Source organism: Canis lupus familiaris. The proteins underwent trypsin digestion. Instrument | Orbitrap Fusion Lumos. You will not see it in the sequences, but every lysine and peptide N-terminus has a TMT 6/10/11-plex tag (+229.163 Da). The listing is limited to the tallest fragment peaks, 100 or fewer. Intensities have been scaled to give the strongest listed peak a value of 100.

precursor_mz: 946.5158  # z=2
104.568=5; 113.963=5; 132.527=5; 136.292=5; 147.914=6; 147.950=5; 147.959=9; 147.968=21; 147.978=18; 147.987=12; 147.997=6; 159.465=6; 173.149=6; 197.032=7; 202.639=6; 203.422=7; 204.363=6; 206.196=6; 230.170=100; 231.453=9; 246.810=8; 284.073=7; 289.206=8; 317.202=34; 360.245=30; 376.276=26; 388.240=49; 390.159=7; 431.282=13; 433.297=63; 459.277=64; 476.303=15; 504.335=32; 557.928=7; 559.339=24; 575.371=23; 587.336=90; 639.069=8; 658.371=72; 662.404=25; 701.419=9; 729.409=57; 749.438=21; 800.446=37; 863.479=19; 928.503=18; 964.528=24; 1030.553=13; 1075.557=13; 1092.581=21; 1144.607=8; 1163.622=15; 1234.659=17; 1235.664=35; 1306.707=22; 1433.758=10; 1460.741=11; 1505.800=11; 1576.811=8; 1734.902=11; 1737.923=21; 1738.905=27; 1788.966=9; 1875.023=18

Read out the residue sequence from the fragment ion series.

A precursor at m/z 946.5158 with charge 2+ means a neutral mass of 1891.017 Da.

Series: y; read from: C-terminus; start: water plus a proton (19.018):
y1 376.276: +357.258 = K(+229.16)
y2 433.297: +57.021 = G
y3 504.335: +71.038 = A
y4 575.371: +71.036 = A
y5 662.404: +87.033 = S
y6 749.438: +87.034 = S
y7 863.479: +114.041 = N
y8 964.528: +101.049 = T
y9 1092.581: +128.053 = Q
y10 1163.622: +71.041 = A
y11 1234.659: +71.037 = A
y13 1433.758: +199.099 = a gap that fits A + Q (order open)
Last y -> MH+ (whole peptide): 458.27 = a gap that fits Q + T, after taking off the terminal +229.16 (order open)

b-ion series, N-terminus onward, starting at 1.007 (a proton):
b1 317.202: +316.195 = S with the terminal +229.16
b2 388.240: +71.038 = A
b3 459.277: +71.037 = A
b4 587.336: +128.059 = Q
b5 658.371: +71.035 = A
b6 729.409: +71.038 = A
b7 800.446: +71.037 = A
b8 928.503: +128.057 = Q

The sequence assigned to this spectrum is SAAQAAAQTNSSAAGK, and its computed mass is 1891.016 Da.

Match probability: 99%
Peak assignments: [(230.170, "whole tag"), (289.206, "a1"), (317.202, "b1"), (360.245, "a2"), (376.276, "y1"), (388.240, "b2"), (390.159, "int(TNSS)"), (431.282, "a3"), (433.297, "y2"), (459.277, "b3"), (504.335, "y3"), (559.339, "a4"), (575.371, "y4"), (587.336, "b4"), (658.371, "b5"), (662.404, "y5"), (701.419, "a6"), (729.409, "b6"), (749.438, "y6"), (800.446, "b7"), (863.479, "y7"), (928.503, "b8"), (964.528, "y8"), (1075.557, "y9-NH3"), (1092.581, "y9"), (1163.622, "y10"), (1234.659, "y11"), (1433.758, "y13")]